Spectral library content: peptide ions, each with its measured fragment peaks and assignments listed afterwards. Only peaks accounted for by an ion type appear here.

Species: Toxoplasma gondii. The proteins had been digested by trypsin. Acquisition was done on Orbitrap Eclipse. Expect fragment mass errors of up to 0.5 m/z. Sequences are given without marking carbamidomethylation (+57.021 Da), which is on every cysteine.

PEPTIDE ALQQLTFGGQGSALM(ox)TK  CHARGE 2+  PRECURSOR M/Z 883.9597
peak 120.08 451 [immonium F]
peak 185.09 462 [b2]
peak 313.22 676 [b3]
peak 426.39 454 [y8++]
peak 483.24 419 [y10++]
peak 554.40 425 [b5]
peak 908.42 514 [y9]
peak 965.52 1000 [y10]
peak 966.56 466 [y10 isotope]
peak 1112.60 612 [y11]
peak 1213.71 894 [y12]
Match confidence: 0.99

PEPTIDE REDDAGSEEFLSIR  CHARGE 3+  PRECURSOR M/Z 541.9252
peak 120.08 759 [immonium F]
peak 129.04 490 [a1]
peak 375.26 696 [y3]
peak 488.31 1000 [y4]
peak 587.25 339 [b5]
peak 635.39 729 [y5]
peak 636.44 356 [y5 isotope]
peak 644.27 679 [b6]
peak 731.42 315 [b7]
peak 764.45 548 [y6]
peak 860.43 476 [b8]
peak 989.50 399 [b9]
Match confidence: 0.99